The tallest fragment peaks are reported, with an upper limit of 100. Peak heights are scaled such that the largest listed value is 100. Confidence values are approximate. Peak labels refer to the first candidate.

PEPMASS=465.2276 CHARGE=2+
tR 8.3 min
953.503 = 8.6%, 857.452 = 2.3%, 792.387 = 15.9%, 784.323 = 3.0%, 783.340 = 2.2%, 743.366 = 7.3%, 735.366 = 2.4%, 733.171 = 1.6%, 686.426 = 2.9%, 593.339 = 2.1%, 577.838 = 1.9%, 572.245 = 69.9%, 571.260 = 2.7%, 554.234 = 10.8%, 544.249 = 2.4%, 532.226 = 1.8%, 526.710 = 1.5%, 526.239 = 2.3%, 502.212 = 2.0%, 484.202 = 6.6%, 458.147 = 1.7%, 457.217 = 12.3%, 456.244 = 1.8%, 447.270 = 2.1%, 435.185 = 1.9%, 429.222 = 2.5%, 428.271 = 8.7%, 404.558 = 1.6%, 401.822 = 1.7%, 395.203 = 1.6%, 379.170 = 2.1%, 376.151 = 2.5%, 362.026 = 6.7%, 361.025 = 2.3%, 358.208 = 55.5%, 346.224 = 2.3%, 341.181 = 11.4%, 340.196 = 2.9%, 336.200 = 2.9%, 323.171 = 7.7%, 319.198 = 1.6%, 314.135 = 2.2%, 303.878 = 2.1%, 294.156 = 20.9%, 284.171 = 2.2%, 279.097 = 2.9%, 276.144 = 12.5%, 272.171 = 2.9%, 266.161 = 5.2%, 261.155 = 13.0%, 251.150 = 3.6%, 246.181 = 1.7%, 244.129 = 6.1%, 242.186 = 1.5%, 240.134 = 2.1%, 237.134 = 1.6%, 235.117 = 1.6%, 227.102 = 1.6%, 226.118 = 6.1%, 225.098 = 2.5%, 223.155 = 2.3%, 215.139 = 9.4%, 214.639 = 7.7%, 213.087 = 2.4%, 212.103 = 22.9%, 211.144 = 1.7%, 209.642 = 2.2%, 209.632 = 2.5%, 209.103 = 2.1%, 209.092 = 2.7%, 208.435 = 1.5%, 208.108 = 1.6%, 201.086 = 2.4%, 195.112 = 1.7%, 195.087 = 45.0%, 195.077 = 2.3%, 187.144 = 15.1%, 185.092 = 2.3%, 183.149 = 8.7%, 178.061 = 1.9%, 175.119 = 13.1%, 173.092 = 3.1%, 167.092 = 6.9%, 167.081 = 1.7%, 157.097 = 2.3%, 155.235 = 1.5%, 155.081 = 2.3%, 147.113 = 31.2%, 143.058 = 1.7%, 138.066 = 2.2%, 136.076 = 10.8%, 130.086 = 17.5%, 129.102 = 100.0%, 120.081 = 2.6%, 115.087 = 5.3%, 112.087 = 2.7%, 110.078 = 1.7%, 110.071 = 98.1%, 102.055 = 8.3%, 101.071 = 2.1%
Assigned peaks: 110.071: H immonium; 129.102: y1-H2O; 130.086: y1-NH3; 136.076: Y immonium; 147.113: y1; 157.097: GV internal; 167.092: a2; 185.092: N[Deamidated]P-CO internal; 195.087: b2; 212.103: PN internal; 213.087: N[Deamidated]P internal; 244.129: y2-NH3; 261.155: y2; 266.161: a3; 276.144: b3-H2O; 279.097: YN[Deamidated] internal; 294.156: b3; 340.196: y3-H2O; 341.181: y3-NH3; 358.208: y3; 376.151: YN[Deamidated]P internal; 429.222: a4; 435.185: GVYN[Deamidated] internal; 457.217: b4; 544.249: a5; 554.234: b5-H2O; 572.245: b5; 735.366: y6; 783.340: b7; 792.387: y7
Best hit: HGVYN[Deamidated]PNK
Estimated confidence: 99%
Modified residues: deamidation on N5
Molecular formula: C41H60N12O13
Calculated monoisotopic mass: 928.4403 Da
Explained intensity: 71%
Backbone bonds with an ion: 7 of 7
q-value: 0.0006
Protein match: Malate dehydrogenase, mitochondrial (MDH2, P40926)
Residues: 158-165
Taxon: Homo sapiens

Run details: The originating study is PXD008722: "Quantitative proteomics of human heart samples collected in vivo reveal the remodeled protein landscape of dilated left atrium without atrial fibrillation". Taxonomy: Homo sapiens. Recorded for this sample: material: right atrium biopsy; clinical group: mitral valve regurgitation; fraction: 12. The proteins had been digested by trypsin. Spectra were recorded on Q Exactive using HCD fragmentation.